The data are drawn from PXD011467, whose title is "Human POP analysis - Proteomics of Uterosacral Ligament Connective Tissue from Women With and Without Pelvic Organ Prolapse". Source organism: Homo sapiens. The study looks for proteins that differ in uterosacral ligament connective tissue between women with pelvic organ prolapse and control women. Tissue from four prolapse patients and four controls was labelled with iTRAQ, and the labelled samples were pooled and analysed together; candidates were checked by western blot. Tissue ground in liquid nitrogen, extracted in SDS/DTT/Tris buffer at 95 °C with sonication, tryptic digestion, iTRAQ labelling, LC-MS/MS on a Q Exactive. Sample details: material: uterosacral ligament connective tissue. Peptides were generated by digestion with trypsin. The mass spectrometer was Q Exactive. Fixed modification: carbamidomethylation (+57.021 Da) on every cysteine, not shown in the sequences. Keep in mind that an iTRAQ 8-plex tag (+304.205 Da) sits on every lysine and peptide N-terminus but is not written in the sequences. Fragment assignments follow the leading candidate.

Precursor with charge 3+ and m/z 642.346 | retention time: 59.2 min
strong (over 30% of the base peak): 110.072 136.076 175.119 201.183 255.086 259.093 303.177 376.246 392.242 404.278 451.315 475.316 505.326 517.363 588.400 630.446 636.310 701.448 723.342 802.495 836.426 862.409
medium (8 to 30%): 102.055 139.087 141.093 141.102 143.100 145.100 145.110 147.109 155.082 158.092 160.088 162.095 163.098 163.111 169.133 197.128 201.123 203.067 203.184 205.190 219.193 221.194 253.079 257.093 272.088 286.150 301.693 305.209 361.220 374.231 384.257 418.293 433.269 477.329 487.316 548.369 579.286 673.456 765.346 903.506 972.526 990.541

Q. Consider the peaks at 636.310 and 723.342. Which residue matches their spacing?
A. Gap: 87.032 | Match: serine (S) | Residue mass: 87.032

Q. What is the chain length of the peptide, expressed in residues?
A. A total of 15 residues.

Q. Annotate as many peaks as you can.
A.
102.055 immonium E
158.092 y1-NH3
175.119 y1
286.150 y2-NH3
303.177 y2
392.242 b1
477.329 a2
487.316 b2-H2O
505.326 b2
579.286 y4
636.310 y5
673.456 a4
701.448 b4
723.342 y6
836.426 y7
903.506 b6
972.526 b7-H2O
990.541 b7

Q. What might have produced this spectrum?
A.
  SLPVSDSVLSGFEQR (prob. 99%)